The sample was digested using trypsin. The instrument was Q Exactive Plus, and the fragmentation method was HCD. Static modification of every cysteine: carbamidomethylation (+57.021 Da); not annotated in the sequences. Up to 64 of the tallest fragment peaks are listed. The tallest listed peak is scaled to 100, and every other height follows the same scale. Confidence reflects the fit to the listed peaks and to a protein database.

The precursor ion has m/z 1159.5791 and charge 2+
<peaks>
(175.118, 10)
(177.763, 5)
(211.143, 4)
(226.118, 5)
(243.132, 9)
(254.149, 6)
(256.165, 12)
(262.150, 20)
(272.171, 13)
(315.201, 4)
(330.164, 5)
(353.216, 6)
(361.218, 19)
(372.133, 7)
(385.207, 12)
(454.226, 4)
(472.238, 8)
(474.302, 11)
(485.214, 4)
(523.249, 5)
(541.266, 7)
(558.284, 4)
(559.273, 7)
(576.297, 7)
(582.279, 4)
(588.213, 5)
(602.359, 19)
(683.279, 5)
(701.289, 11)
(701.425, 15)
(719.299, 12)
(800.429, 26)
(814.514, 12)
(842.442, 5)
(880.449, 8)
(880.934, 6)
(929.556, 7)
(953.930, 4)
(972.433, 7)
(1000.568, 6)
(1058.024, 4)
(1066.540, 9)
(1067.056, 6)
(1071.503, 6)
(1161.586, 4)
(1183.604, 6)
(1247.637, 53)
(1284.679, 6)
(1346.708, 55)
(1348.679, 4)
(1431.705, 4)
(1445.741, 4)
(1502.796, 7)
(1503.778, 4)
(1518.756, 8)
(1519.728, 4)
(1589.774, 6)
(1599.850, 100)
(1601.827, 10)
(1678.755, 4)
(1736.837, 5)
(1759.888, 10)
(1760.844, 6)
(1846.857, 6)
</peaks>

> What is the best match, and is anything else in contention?
AALESSCPGVVSCADIVQIVSR
P(correct): 99%
Other contenders: nothing close

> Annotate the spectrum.
y1 (175.12), int(LE) (243.13), int(PGV) (254.15), b3 (256.17), y2 (262.15), int(LES) (330.16), int(PGVV) (353.22), y3 (361.22), b4 (385.21), b5-H2O (454.23), b5 (472.24), y4 (474.30), b6-H2O (541.27), b6 (559.27), y5 (602.36), b7-H2O (701.29), y6 (701.43), b7 (719.30), y15^2+ (800.43), y7 (814.51), y16^2+ (880.45), b10 (972.43), y9 (1000.57), b11 (1071.50), y11 (1247.64), y12 (1346.71), y14 (1502.80), y15 (1599.85), y16 (1759.89)